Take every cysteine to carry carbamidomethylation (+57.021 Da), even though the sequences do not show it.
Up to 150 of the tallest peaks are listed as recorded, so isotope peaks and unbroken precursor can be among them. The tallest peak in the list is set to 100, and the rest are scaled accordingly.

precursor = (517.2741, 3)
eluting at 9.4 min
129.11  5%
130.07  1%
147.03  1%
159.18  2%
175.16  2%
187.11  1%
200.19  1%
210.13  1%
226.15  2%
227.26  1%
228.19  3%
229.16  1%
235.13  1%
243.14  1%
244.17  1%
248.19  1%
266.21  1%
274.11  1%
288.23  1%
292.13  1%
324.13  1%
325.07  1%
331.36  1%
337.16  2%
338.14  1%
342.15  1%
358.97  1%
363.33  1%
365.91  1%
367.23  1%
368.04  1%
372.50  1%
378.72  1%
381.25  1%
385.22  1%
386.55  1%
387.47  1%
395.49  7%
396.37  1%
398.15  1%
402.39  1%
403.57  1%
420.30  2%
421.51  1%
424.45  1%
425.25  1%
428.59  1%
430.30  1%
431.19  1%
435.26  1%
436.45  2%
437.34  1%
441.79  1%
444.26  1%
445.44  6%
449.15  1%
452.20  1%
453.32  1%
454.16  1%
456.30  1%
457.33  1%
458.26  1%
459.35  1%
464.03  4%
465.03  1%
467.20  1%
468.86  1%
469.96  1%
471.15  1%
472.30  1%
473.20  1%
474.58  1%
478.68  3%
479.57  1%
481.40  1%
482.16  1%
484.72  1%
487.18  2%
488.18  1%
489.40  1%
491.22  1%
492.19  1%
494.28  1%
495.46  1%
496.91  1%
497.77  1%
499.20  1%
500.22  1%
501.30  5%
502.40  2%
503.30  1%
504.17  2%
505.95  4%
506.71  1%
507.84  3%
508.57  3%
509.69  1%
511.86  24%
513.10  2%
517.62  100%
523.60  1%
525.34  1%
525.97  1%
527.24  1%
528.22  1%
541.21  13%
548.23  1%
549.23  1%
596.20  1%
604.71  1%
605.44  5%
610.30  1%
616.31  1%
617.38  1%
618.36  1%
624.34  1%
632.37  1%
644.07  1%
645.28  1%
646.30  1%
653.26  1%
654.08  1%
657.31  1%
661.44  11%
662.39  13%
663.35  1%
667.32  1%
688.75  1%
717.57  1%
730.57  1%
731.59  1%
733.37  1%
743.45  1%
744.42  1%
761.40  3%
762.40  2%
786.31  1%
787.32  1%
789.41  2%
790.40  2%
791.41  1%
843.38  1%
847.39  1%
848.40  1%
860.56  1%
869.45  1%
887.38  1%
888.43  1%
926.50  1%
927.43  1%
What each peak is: 175.16 [y(1)], 444.26 [y(4)], 501.30 [y(5)], 661.44 [y(6)], 789.41 [y(7)], 395.49 [y(7)++], 926.50 [y(8)], 464.03 [y(8)++], 541.21 [y(10)++], 228.19 [b(2)], 527.24 [b(5)], 624.34 [b(6)], 761.40 [b(7)], 445.44 [b(8)++], 436.45 [b(8)-H2O++], 762.40 [b(7) iso1]
Hits:
#1 (+27.99)-AQNKGPHKCGGVLR [0.85]
Modified residues: formylation on the N-terminus
Elemental formula: C64H108N24O19S
Intensity explained: 19%
Backbone bonds with an ion: 9 of 13
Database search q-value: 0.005
Measured neutral mass: 1548.800 Da

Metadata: The sample was obtained from Sus scrofa domesticus. Experimental condition: strain: Duroc; material: seminal plasma extracellular vesicles; method: nano-LC C18, Orbitrap Fusion Lumos, positive mode, data-dependent acquisition. Digestion protease: trypsin. MS2 fragmentation method: HCD. MS2 resolution: low (0.5 m/z tolerance).